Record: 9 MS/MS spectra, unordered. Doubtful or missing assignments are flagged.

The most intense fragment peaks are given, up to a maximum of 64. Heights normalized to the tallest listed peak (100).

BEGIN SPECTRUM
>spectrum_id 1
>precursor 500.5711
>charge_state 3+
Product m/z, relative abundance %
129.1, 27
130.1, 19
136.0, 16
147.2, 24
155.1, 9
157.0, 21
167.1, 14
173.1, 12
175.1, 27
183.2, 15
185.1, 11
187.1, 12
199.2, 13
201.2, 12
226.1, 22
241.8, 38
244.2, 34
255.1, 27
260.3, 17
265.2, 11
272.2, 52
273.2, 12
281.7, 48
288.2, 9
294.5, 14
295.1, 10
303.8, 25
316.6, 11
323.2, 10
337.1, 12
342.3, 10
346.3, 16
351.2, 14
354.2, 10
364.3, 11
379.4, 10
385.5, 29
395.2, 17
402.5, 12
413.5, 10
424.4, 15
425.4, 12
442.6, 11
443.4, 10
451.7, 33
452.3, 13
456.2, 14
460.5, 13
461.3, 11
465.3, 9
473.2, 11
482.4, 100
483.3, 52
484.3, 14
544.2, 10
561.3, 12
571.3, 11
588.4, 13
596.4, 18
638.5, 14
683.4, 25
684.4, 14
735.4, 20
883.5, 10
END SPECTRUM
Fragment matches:
- 175.1: y1 +R
- 272.2: y2 +P
- 385.5: y3 +L
- 482.4: y4 +P
- 241.8: y4²⁺
- 295.1: b2 +T(ph)L
- 226.1: b3²⁺ +R
- 465.3: y4-NH3
Putative peptide: T(ph)LRSEK(ac)T(ph)PLPR
Certainty: favoured, 80%
Runners-up: (ac)-TLRS(ph)EKT(ph)PLPR (outside chance, 10%)
Protein's organism: Mus musculus

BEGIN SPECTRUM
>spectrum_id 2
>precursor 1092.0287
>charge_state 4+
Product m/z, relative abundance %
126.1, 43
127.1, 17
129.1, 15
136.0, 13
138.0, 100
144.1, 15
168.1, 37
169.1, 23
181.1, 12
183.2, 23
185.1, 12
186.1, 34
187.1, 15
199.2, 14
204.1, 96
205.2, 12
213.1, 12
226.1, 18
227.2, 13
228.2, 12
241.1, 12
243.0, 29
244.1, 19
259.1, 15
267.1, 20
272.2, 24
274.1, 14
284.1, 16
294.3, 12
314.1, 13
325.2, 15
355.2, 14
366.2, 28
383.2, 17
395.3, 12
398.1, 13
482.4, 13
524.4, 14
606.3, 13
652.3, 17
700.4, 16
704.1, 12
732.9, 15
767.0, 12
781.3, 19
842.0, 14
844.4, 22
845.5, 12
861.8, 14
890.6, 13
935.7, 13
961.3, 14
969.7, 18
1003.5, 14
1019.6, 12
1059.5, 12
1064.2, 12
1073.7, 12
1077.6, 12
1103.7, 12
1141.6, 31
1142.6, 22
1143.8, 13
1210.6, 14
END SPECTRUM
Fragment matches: none made
Putative peptide: no confident match

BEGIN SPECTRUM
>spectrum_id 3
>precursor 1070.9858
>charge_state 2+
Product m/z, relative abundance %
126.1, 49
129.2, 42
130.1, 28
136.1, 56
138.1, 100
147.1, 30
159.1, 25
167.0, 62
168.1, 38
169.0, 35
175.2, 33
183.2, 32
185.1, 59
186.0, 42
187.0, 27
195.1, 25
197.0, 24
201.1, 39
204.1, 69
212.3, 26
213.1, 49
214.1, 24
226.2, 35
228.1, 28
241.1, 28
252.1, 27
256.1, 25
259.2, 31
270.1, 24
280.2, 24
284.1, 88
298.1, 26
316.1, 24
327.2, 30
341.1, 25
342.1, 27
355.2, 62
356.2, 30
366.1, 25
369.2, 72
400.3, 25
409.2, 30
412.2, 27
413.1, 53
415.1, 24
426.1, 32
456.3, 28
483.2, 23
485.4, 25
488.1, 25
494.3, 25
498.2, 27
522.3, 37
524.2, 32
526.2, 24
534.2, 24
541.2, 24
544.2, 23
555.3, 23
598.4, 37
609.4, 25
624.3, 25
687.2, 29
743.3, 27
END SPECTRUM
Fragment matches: none made
Putative peptide: no peptide assigned

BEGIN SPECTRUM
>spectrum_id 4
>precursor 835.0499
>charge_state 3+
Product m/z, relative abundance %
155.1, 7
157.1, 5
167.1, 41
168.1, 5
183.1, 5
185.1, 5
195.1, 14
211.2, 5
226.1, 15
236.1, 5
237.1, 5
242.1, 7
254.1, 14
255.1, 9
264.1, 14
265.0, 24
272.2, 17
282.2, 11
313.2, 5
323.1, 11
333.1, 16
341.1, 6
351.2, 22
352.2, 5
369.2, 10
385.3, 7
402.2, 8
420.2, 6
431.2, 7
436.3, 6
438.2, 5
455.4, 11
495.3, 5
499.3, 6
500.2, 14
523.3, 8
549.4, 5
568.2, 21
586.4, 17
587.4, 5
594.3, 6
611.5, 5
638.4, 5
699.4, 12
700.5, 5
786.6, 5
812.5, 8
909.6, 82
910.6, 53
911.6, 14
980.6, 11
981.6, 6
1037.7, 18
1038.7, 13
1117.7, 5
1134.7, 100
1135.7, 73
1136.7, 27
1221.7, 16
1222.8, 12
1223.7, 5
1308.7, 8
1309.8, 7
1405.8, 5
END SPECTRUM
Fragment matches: none made
Putative peptide: no confident match

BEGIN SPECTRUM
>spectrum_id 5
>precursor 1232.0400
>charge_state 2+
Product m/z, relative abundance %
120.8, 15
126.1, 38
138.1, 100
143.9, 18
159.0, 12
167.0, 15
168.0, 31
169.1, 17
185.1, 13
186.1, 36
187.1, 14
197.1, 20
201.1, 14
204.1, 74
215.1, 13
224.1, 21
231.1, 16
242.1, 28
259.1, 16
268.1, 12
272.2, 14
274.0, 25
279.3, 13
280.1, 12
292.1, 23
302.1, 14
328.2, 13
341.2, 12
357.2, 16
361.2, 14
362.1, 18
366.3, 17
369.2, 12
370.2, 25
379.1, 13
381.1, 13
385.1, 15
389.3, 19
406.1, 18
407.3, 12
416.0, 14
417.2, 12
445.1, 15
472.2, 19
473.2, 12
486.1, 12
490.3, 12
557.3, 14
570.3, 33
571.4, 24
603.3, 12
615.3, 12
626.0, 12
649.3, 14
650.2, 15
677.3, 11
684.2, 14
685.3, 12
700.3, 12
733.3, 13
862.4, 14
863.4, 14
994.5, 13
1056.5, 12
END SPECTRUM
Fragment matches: none made
Putative peptide: not identified

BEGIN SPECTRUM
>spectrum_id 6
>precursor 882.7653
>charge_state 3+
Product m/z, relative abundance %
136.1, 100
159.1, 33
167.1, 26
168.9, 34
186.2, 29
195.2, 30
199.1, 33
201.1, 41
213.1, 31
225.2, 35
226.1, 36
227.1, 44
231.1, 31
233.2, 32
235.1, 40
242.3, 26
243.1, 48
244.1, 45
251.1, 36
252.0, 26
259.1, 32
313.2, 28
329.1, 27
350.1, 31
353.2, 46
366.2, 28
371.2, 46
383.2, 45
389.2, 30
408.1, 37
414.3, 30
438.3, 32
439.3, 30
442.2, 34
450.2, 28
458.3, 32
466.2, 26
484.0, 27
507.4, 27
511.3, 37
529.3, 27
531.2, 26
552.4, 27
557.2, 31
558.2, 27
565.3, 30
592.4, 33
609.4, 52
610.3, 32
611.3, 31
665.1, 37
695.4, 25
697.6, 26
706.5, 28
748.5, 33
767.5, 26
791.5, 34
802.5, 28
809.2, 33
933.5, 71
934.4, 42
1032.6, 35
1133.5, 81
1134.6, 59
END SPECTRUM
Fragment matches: none made
Putative peptide: no peptide assigned

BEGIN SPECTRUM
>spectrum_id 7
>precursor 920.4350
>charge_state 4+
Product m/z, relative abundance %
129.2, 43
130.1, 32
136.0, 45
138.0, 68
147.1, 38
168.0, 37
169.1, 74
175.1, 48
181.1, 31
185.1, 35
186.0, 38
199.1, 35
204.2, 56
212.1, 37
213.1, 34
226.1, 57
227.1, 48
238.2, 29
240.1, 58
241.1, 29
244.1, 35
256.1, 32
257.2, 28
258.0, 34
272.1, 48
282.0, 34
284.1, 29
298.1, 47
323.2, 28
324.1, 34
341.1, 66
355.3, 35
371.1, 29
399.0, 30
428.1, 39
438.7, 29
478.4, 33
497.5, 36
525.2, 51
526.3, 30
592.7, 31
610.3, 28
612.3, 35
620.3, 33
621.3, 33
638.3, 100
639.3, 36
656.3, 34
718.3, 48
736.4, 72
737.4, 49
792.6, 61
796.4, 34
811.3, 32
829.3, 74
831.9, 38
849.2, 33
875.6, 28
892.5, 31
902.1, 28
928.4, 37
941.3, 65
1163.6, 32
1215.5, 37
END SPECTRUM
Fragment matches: none made
Putative peptide: unknown

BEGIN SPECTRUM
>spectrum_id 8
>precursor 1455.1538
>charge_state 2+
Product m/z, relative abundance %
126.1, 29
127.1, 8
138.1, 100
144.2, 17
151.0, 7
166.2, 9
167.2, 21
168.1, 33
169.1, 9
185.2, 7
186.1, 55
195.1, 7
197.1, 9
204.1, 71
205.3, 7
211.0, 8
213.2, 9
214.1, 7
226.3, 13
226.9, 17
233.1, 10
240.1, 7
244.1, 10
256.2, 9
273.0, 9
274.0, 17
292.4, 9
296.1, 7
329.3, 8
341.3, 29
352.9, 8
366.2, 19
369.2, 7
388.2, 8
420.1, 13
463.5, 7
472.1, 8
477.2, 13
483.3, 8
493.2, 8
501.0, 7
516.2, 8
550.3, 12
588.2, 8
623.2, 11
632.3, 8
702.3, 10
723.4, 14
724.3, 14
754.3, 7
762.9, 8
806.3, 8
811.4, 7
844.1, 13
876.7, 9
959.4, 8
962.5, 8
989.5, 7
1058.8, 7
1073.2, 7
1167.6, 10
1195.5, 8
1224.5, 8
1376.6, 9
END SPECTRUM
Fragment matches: none made
Putative peptide: unidentified

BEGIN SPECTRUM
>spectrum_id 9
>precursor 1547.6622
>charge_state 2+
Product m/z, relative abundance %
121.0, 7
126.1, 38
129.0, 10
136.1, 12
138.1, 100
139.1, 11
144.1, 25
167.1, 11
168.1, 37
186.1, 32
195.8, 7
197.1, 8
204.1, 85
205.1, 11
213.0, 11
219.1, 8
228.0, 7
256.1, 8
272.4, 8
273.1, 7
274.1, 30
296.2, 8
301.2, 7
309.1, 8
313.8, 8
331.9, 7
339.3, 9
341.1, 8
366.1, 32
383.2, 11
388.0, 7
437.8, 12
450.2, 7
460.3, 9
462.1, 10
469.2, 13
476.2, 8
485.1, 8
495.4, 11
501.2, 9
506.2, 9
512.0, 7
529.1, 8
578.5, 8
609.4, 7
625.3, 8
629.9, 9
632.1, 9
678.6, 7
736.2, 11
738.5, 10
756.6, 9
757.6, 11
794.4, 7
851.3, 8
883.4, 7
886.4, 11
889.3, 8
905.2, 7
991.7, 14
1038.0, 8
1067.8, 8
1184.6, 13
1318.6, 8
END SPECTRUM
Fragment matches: none made
Putative peptide: no reliable match

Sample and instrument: This one is from Mus musculus. Source instrument: Orbitrap Fusion Lumos. Fragments were measured at unit resolution, so match them within 0.5 m/z.